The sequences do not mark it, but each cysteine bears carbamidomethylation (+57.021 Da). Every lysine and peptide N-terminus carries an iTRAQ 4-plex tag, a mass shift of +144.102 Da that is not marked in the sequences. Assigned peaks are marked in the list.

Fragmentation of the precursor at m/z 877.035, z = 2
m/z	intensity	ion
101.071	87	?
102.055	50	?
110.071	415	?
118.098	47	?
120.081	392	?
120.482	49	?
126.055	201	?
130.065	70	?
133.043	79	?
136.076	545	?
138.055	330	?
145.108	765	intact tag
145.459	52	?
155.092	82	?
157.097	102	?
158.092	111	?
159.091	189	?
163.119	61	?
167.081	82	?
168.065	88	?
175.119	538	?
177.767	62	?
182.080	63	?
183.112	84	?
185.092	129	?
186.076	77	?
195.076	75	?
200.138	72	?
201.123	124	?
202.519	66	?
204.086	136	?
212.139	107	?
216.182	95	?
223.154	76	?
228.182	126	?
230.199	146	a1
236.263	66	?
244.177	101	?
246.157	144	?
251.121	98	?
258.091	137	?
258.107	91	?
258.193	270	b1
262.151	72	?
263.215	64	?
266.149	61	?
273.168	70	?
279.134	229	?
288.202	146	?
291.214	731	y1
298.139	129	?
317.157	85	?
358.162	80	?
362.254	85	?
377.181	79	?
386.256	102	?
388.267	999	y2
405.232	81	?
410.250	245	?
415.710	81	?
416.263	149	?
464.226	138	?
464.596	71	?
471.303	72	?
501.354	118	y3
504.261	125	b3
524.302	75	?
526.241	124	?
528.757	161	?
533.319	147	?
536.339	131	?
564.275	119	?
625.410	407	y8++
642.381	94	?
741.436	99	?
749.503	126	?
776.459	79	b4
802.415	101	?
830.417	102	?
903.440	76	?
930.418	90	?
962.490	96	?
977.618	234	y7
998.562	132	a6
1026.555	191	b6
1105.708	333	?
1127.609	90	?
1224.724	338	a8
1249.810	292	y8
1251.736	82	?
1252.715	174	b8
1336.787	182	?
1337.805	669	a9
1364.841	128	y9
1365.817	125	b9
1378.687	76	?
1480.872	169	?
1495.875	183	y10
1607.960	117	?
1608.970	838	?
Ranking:
  LMDKVELLLPK with a sodium ion in place of a proton (+21.982 Da) (unlocalised) 90%
Precursor neutral mass: 1752.055 Da

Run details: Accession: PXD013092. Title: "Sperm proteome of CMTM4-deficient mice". Sample from Mus musculus. Conditions of this sample: material: sperm; itraq mix: Cmtm4 knockout and wild type. Proteins were proteolysed with trypsin. The experiment used Q Exactive as its mass spectrometer.